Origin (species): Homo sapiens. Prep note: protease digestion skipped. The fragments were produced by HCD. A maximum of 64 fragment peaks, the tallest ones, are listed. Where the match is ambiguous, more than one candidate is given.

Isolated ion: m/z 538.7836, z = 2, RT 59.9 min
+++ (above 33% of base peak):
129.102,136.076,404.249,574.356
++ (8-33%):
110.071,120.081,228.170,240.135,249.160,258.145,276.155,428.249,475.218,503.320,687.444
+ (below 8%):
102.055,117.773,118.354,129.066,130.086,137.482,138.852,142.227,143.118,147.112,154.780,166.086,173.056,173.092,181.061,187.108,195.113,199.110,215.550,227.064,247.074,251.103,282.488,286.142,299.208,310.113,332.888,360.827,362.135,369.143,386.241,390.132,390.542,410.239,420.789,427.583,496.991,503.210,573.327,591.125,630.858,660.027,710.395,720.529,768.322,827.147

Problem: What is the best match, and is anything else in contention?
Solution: [Gln->pyro-Glu]-QDYIAVKEK (99%)

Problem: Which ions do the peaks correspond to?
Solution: 147.112: y1 +K | 276.155: y2 +E | 404.249: y3 +K | 503.320: y4 +V | 574.356: y5 +A | 687.444: y6 +I | 227.064: b2 +[Gln->pyro-Glu]-QD | 390.132: b3 +Y | 503.210: b4 +I | 129.102: y1-H2O | 130.086: y1-NH3 | 258.145: y2-H2O | 386.241: y3-H2O | 362.135: a3 | 475.218: a4 | 228.170: int(VK) | 299.208: int(AVK) | 428.249: int(AVKE) | 102.055: imm(E) | 136.076: imm(Y)

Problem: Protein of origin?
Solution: Small ribosomal subunit protein uS7 (RPS5, P46782), residues 36 to 44.

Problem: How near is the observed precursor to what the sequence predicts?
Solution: Compared with the calculated m/z (538.7848), the error amounts to -2.2 ppm.